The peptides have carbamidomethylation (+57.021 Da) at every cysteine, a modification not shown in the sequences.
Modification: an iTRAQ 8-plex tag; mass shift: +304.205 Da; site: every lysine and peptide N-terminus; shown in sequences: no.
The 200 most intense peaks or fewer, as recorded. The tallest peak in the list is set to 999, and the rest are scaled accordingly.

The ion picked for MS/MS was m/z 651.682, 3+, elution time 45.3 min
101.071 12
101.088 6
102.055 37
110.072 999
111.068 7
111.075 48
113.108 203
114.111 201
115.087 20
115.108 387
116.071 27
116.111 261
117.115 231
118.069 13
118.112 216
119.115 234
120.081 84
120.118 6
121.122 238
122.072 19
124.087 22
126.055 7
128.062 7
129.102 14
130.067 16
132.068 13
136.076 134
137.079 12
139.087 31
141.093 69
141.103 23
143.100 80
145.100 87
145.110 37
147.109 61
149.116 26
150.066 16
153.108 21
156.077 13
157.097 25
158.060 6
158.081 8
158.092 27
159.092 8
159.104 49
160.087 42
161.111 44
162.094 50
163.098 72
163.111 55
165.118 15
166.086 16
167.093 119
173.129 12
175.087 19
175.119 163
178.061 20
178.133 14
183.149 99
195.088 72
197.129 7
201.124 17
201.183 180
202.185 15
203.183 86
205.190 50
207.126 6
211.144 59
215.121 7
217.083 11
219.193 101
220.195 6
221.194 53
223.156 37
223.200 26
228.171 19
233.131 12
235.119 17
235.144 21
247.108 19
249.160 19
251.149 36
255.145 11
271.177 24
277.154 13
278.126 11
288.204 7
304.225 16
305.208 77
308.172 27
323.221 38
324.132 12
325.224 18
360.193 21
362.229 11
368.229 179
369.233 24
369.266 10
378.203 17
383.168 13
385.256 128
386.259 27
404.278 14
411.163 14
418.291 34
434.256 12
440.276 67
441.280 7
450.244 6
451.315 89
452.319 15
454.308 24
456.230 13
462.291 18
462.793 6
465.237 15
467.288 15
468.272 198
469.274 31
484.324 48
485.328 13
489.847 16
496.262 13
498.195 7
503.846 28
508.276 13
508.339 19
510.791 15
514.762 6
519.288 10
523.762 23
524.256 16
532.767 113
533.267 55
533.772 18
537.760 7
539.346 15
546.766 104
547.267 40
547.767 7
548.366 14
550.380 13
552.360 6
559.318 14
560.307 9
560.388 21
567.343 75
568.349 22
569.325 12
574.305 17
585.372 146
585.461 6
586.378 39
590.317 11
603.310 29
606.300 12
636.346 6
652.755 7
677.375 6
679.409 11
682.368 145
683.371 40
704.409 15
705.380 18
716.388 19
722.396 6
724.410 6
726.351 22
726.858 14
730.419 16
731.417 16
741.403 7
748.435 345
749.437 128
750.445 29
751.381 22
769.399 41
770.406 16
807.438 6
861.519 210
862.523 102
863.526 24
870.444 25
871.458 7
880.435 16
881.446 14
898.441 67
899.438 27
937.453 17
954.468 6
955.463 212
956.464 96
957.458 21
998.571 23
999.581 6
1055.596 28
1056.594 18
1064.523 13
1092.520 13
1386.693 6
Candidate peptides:
  YVDSEGHLYTVPIR	0.99
Chemical formula: C82[13C]7H137N22[15N]O26 | Monoisotopic mass: 1952.0310 Da | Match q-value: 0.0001 | Protein match: Caveolin-1 (CAV1, Q03135) | Protein positions: 6-19 | Protein's organism: Homo sapiens | Neutral mass: 1952.024 Da | Order not fixed by the main ion series: none
Peak assignments: 102.055 -> imm. E; 110.072 -> imm. H; 111.075 -> imm. H iso1; 113.108 -> tag reporter; 114.111 -> tag reporter; 115.108 -> tag reporter; 116.111 -> tag reporter; 117.115 -> tag reporter; 118.112 -> tag reporter; 119.115 -> tag reporter; 120.118 -> tag reporter; 121.122 -> tag reporter; 136.076 -> imm. Y; 137.079 -> imm. Y iso1; 158.092 -> y1-NH3; 167.093 -> int GH-CO; 173.129 -> int TV-CO; 175.119 -> y1; 183.149 -> int PI-CO; 195.088 -> int GH; 197.129 -> int VP; 201.124 -> int TV; 211.144 -> int PI; 217.083 -> int SE; 223.156 -> int HL-CO; 249.160 -> int LY-CO; 251.149 -> int HL; 271.177 -> y2-NH3; 277.154 -> int LY; 288.204 -> y2; 308.172 -> int GHL; 324.132 -> int EGH; 360.193 -> int LYT-H2O; 368.229 -> y3-NH3; 369.233 -> y3-NH3 iso1; 378.203 -> int LYT; 385.256 -> y3; 386.259 -> y3 iso1; 411.163 -> int SEGH; 440.276 -> a1; 441.280 -> a1 iso1; 468.272 -> b1; 469.274 -> b1 iso1; 484.324 -> y4; 485.328 -> y4 iso1; 519.288 -> y9-H2O++; 537.760 -> b7-H2O++; 539.346 -> a2; 546.766 -> b7++; 547.267 -> b7++ iso1; 547.767 -> b7++ iso2; 567.343 -> b2; 568.349 -> b2 iso1; 585.372 -> y5; 586.378 -> y5 iso1; 603.310 -> b8++; 636.346 -> y11++; 682.368 -> b3; 683.371 -> b3 iso1; 726.351 -> b10-H2O++; 726.858 -> b10-H2O++ iso1; 730.419 -> y6-H2O; 731.417 -> y6-H2O iso1; 741.403 -> a4; 748.435 -> y6; 749.437 -> y6 iso1; 750.445 -> y6 iso2; 751.381 -> b4-H2O; 769.399 -> b4; 770.406 -> b4 iso1; 861.519 -> y7; 862.523 -> y7 iso1; 863.526 -> y7 iso2; 870.444 -> a5; 880.435 -> b5-H2O; 881.446 -> b5-H2O iso1; 898.441 -> b5; 899.438 -> b5 iso1; 937.453 -> b6-H2O; 955.463 -> b6; 956.464 -> b6 iso1; 998.571 -> y8; 999.581 -> y8 iso1; 1055.596 -> y9; 1056.594 -> y9 iso1; 1064.523 -> a7; 1092.520 -> b7; 1386.693 -> y12

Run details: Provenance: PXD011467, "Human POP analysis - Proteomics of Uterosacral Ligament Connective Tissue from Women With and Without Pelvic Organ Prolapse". Species sampled: Homo sapiens. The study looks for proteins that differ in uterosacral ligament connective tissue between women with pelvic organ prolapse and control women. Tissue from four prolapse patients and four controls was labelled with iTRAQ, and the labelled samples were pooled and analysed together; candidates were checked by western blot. Sample details: material: uterosacral ligament connective tissue. The sample was digested using trypsin. Mass spectrometer: Q Exactive.